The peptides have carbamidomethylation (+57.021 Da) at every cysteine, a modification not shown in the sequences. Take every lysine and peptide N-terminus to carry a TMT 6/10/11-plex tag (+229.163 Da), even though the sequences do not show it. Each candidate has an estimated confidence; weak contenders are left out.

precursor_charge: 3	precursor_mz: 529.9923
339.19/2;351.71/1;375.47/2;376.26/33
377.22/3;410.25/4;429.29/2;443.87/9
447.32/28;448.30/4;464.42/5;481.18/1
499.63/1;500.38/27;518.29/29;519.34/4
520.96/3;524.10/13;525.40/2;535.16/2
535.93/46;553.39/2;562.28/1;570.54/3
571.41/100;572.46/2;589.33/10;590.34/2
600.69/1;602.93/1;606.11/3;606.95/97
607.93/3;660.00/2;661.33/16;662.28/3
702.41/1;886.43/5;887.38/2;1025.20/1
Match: IPFDLPSAAAK - 90%
Molecular formula: C69[13C]8H124N14[15N]2O19
Monoisotopic mass: 1586.9438 Da
Error: +7.1 ppm
Explained intensity: 87%
Bond coverage: 6 of 10
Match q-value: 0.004
Protein: DNA annealing helicase and endonuclease ZRANB3 (ZRANB3, Q5FWF4)
Order taken from the database: I1-D4, L5-P6
Assignments:
339.19/2 [y5++];351.71/1 [unknown];375.47/2 [unknown];376.26/33 [y1]
377.22/3 [y1 isotope];410.25/4 [unknown];429.29/2 [y2-H2O];443.87/9 [y7++]
447.32/28 [y2];448.30/4 [y2 isotope];464.42/5 [unknown];481.18/1 [unknown]
499.63/1 [unknown];500.38/27 [b7++ or y3-H2O];518.29/29 [y3];519.34/4 [y3 isotope]
520.96/3 [unknown];524.10/13 [prec-H2O+++];525.40/2 [unknown];535.16/2 [unknown]
535.93/46 [b8++];553.39/2 [unknown];562.28/1 [unknown];570.54/3 [unknown]
571.41/100 [b9++];572.46/2 [unknown];589.33/10 [y4];590.34/2 [y4 isotope]
600.69/1 [unknown];602.93/1 [unknown];606.11/3 [unknown];606.95/97 [b10++]
607.93/3 [unknown];660.00/2 [unknown];661.33/16 [unknown];662.28/3 [unknown]
702.41/1 [unknown];886.43/5 [y7];887.38/2 [y7 isotope];1025.20/1 [unknown]

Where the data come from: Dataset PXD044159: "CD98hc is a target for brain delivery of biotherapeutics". The sample was sourced from Homo sapiens. The digest was prepared with trypsin. Mass spectrometer: Orbitrap Fusion. Fragmentation method: CID. Expect fragment mass errors of up to 0.5 m/z.